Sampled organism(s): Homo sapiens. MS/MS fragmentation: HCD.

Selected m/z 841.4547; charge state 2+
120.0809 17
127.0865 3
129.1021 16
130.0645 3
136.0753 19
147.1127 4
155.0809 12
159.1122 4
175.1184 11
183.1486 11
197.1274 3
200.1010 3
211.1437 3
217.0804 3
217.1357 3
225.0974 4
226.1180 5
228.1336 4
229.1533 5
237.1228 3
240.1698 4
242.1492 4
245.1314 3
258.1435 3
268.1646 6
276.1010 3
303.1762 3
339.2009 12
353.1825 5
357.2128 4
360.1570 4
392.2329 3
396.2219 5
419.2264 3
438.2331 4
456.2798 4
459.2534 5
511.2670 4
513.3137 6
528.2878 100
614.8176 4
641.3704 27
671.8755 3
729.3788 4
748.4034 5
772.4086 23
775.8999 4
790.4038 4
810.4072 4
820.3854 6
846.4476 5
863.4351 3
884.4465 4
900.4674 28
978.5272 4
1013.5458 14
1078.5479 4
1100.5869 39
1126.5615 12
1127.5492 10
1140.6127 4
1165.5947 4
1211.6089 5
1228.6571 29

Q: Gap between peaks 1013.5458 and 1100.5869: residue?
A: The residue mass of serine (S) is 87.0320, which matches the gap of 87.0411.

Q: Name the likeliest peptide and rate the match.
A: SVGPIQSLQMLPQQR
Confidence: firm, 99%

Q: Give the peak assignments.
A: {"127.0865": "GP-CO internal", "155.0809": "GP internal", "159.1122": "a2", "175.1184": "y1", "183.1486": "PI-CO internal", "211.1437": "PI internal", "217.1357": "ML-CO internal", "226.1180": "b3-H2O", "242.1492": "IQ internal", "245.1314": "ML internal", "268.1646": "GPI internal", "303.1762": "y2", "339.2009": "PIQ internal", "396.2219": "GPIQ internal", "511.2670": "y4-NH3", "528.2878": "y4", "614.8176": "y10++", "641.3704": "y5", "748.4034": "y13++", "772.4086": "y6", "900.4674": "y7", "1013.5458": "y8", "1100.5869": "y9", "1211.6089": "y10-NH3"}

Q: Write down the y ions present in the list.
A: y1, y2, y4, y5, y6, y7, y8, y9, y10 and y13.